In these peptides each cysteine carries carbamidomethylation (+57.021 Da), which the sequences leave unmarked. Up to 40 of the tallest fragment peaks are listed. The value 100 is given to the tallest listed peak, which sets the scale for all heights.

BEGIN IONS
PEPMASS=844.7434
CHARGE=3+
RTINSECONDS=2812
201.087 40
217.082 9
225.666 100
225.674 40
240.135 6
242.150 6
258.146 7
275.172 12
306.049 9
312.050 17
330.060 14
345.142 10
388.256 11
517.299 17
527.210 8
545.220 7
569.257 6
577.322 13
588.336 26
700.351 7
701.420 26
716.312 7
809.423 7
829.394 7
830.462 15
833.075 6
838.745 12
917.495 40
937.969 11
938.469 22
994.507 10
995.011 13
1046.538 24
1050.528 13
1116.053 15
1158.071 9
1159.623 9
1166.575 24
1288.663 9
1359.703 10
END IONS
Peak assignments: 201.087 b2+; 217.082 internal TD; 242.150 internal QL; 258.146 y2-NH3+; 275.172 y2+; 345.142 internal TDQ; 388.256 y3+; 517.299 y4+; 527.210 b5-H2O+; 545.220 b5+; 588.336 y5+; 701.420 y6+; 830.462 y7+; 838.745 prec-H2O+++; 917.495 y8+; 937.969 y16++; 938.469 y16++ iso1; 994.507 y17++; 995.011 y17++ iso1; 1046.538 y9+; 1116.053 y19++; 1158.071 y20-NH3++; 1159.623 y10+; 1166.575 y20++; 1288.663 y11+; 1359.703 y12+
Leading candidate: AETDQLEEEKAELESEIAELQK 99%
Modifications: none | Elemental formula: C106H174N26O45 | Protein: Protein FosB (FOSB, P53539) | Position in protein: 185-206 | Precursor neutral mass: 2531.208 Da

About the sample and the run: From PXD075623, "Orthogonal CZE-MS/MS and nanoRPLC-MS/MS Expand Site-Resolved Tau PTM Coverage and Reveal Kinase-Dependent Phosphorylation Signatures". This one is from Homo sapiens. Sample details: material: recombinant tau protein; treatment: GSK3β in vitro phosphorylation; tau isoform: 0N3R. Digestion protease: trypsin. The instrument in this experiment was Orbitrap Exploris 480; ions were fragmented by HCD.